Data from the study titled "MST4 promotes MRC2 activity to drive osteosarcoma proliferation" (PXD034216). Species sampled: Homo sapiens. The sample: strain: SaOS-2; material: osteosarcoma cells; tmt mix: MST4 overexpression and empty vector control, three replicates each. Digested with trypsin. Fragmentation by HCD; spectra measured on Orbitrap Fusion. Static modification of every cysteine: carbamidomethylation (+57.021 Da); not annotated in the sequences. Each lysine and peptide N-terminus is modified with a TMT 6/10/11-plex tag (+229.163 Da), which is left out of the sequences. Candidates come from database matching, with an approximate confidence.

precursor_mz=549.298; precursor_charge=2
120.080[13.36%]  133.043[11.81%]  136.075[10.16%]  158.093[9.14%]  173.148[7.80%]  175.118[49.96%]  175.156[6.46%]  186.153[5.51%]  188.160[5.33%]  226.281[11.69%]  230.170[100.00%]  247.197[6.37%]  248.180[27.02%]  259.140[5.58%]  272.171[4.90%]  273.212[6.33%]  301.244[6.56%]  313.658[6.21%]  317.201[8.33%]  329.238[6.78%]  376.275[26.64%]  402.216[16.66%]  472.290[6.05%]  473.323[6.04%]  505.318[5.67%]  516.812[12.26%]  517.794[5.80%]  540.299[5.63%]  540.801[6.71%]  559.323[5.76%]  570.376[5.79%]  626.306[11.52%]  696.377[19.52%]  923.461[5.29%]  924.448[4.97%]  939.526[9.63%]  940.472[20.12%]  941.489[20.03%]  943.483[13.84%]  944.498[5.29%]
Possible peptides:
  GDHSPVTR: confident
Mods: only the fixed ones
Elemental formula: C43[13C]4H77N14[15N]O15
Bonds covered: 4 of 7
Protein's organism: Homo sapiens
Neutral mass: 1096.581 Da
Order not shown by the fragments: G1-D2, P5-T7
Fragment assignments:
mz,ion
230.170,intact tag
175.118,y1
696.377,y6
402.216,b2
626.306,b4
158.093,y1-NH3
540.801,parent-H2O²⁺+i
313.658,b4²⁺
472.290,y4
559.323,y5
540.299,parent-H2O²⁺
259.140,y2-NH3
923.461,b7